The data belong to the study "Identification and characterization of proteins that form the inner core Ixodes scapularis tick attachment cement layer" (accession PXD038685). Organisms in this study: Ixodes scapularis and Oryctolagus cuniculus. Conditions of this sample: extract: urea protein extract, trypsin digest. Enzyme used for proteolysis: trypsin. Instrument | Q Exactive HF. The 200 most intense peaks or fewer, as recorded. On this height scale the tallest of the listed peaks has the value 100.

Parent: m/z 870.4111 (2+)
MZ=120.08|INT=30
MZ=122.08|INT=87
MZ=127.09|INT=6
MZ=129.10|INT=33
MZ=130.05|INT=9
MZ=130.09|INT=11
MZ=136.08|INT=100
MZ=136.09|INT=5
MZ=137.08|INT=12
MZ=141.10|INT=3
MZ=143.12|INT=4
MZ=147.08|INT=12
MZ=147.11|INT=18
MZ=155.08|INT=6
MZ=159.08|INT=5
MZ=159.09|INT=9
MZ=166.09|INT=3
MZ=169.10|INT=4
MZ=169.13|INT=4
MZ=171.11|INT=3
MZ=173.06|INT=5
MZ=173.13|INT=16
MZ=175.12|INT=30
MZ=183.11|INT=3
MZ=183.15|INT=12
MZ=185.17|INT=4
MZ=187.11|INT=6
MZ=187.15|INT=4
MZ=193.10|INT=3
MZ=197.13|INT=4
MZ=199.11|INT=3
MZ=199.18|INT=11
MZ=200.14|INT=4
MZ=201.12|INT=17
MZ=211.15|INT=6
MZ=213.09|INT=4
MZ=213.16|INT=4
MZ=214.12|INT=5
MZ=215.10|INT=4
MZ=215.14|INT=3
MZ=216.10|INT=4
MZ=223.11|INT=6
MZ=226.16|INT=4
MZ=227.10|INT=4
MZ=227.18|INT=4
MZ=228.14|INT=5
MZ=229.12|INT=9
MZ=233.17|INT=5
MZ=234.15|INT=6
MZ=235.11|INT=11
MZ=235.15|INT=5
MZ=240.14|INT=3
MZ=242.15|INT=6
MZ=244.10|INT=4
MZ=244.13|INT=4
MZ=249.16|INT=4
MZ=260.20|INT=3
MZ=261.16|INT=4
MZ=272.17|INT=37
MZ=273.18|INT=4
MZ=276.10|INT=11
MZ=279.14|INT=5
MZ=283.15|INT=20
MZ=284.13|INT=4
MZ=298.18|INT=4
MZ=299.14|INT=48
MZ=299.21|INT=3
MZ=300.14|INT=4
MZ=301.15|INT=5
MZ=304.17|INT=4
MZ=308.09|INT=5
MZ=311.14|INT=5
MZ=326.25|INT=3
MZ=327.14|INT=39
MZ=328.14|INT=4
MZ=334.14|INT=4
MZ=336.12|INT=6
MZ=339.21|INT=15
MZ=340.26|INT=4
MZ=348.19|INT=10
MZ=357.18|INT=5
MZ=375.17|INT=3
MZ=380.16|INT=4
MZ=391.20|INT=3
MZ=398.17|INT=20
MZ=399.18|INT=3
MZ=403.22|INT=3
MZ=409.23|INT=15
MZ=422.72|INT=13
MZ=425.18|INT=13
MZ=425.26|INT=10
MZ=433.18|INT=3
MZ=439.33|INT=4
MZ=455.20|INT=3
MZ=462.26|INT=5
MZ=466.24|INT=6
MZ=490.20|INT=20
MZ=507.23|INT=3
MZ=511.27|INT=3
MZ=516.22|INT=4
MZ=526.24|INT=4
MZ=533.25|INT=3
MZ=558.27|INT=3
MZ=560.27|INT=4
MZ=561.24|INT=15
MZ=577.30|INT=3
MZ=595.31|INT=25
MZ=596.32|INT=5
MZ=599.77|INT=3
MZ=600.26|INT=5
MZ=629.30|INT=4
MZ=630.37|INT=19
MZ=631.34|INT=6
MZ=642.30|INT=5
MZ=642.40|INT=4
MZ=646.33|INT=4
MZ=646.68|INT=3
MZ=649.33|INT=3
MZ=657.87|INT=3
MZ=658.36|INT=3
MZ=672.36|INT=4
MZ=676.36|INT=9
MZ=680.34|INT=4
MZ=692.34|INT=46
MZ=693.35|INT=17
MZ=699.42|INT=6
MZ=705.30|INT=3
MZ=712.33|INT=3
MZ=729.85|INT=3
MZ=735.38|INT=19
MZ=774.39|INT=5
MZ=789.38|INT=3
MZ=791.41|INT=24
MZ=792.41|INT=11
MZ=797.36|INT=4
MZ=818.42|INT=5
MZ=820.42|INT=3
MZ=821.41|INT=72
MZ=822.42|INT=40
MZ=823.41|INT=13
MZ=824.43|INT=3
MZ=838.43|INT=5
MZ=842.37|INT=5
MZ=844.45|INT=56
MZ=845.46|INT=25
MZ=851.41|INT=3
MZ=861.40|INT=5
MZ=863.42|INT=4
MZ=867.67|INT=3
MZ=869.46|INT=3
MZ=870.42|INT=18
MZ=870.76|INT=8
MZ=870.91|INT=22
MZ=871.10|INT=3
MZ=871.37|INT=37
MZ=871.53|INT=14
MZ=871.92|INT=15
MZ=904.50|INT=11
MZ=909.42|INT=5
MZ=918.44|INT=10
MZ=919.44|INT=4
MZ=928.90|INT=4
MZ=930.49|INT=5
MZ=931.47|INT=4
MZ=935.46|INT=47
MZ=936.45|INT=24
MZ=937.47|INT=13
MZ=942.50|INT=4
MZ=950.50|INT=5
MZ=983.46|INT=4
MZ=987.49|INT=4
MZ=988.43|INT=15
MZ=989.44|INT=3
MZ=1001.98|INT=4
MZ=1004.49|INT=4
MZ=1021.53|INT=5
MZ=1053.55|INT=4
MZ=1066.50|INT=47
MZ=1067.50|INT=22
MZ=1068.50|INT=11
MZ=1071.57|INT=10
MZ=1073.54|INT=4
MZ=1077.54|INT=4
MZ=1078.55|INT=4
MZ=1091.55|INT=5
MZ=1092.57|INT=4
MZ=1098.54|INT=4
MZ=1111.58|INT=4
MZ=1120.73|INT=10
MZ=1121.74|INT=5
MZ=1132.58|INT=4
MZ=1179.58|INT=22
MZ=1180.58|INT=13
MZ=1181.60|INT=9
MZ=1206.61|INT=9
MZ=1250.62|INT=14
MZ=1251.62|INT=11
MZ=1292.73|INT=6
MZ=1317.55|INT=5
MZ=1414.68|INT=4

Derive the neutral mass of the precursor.
That works out to 1738.808 Da: (m/z − 1.00728) × 2.

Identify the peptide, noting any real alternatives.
{"YYYALMNPEWHPR": 0.99}

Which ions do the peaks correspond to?
immonium Y = 136.08, immonium Y 13C = 137.08, immonium W = 159.09, y1+ = 175.12, y2+ = 272.17, y2+ 13C = 273.18, a2+ = 299.14, a2+ 13C = 300.14, b2+ = 327.14, b2+ 13C = 328.14, internal YAL = 348.19, internal YYA = 398.17, y3+ = 409.23, b3+ = 490.20, a4+ = 533.25, b4+ = 561.24, y4-H2O+ = 577.30, y4+ = 595.31, y4+ 13C = 596.32, y6+ = 821.41, y6+ 13C = 822.42, p-H2O++ = 861.40, y7+ = 935.46, y8+ = 1066.50, y8+ 13C = 1067.50, y8+ 13C2 = 1068.50, y9+ = 1179.58, y9+ 13C = 1180.58, y10+ = 1250.62, y10+ 13C = 1251.62

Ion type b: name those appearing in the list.
b2, b3 and b4.

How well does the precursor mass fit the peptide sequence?
Computed m/z 870.4036, giving +8.6 ppm error.